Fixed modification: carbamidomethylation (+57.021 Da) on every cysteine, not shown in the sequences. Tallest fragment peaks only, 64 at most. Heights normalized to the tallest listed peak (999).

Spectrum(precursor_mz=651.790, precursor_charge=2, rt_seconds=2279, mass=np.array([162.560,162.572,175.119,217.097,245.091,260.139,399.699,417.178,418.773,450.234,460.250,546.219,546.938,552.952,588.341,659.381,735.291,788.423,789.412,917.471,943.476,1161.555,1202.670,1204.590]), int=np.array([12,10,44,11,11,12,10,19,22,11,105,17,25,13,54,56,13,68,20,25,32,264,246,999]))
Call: AS(+79.97)FEEAKGLDR [99%]
Modified residues: phosphorylation on S2
Intensity explained: 19%
Bonds covered: 6 of 10
Precursor neutral mass: 1301.565 Da
Order taken from the database: A1-F3, G8-D10
Explained peaks: y1 = 175.119, b4-H3PO4 = 417.178, y8-H2O²⁺ = 450.234, y4 = 460.250, b5-H3PO4 = 546.219, y5 = 588.341, y6 = 659.381, y7 = 788.423, y8 = 917.471

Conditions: Species of origin: Carassius carassius. The study asks how protein phosphorylation in the brain and liver of the anoxia-tolerant crucian carp changes during anoxia and reoxygenation. Fish were kept 5 days in normoxia, 5 days in anoxia, or 5 days in anoxia followed by 1 day of reoxygenation, and phosphopeptides were quantified label-free. This deposit holds only brain runs. Sample details: material: brain; extract: phosphopeptides (TiO2 enrichment). The protease here was trypsin. Instrument of acquisition: Q Exactive.